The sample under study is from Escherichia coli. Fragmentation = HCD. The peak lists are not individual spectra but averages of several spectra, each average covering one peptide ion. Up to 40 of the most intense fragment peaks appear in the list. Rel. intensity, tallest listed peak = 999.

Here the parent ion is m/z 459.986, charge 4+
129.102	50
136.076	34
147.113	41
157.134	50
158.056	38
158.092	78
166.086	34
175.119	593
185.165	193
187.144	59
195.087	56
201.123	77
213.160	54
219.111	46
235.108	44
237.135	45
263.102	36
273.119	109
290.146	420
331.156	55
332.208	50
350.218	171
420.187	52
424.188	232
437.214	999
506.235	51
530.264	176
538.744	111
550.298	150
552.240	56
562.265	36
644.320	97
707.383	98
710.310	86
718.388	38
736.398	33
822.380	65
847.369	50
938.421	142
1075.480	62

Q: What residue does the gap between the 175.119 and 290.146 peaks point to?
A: Peak-to-peak difference 115.027; matches aspartate (D), residue mass 115.027.

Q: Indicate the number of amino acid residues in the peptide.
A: It has 16 residues.

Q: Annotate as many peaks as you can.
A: 175.12 is y1, 290.15 is y2, 437.21 is y3, 219.11 is y3^2, 550.30 is y4, 213.16 is b2, 350.22 is b3, 736.40 is b7, 530.26 is b10^2, 644.32 is b12^2, 158.09 is y1-NH3, 273.12 is y2-NH3, 420.19 is y3-NH3, 332.21 is b3-H2O, 718.39 is b7-H2O, 185.17 is a2, 195.09 is int HG, 201.12 is int VT, 235.11 is int FD-CO, 237.14 is int VH, 263.10 is int FD

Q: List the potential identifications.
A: LVHGEVTHADIDIFDR
Reliability: 99%
Lower-ranked matches: none in contention

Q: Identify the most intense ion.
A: Identity of m/z 437.214: y3 - the last 3 residues (FDR), charge 1+.

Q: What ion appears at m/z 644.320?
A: m/z 644.320 is b12^2: the first 12 residues (LVHGEVTHADID), charge 2+.